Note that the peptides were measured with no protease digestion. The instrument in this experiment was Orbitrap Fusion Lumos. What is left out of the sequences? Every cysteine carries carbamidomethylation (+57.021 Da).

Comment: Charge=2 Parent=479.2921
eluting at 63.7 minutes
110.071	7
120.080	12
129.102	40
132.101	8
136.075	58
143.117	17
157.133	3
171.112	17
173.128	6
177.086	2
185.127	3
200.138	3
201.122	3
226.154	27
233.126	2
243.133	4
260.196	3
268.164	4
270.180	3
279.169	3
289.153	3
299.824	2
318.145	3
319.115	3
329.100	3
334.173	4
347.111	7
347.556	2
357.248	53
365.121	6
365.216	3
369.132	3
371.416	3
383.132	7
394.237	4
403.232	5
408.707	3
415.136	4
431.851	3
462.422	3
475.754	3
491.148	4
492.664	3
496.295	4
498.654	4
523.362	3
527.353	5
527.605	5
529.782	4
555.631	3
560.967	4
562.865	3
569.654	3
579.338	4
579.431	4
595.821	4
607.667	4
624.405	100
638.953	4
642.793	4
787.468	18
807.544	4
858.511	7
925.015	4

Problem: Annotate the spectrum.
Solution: [(624.405, "y6"), (136.075, "immonium Y"), (357.248, "y3"), (226.154, "int. PK"), (787.468, "y7"), (143.117, "a2"), (171.112, "b2"), (132.101, "y1"), (858.511, "y8"), (527.353, "y5"), (394.237, "y7^2"), (268.164, "int. PGI"), (334.173, "b3"), (365.216, "int. PGIP"), (318.145, "int. YPG"), (260.196, "y2")]

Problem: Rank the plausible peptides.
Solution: VAYPGIPKL
Chance of being right: 99%

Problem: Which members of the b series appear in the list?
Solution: b2 and b3.

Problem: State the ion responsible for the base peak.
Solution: m/z 624.405 is assigned as y6, that is, the last 6 residues (PGIPKL), charge 1+.

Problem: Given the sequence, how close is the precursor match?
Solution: Theoretical m/z 479.2920; mass error +0.1 ppm.

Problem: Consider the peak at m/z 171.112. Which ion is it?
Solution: mz=171.112; ion=b2; description=the first 2 residues (VA), charge 1+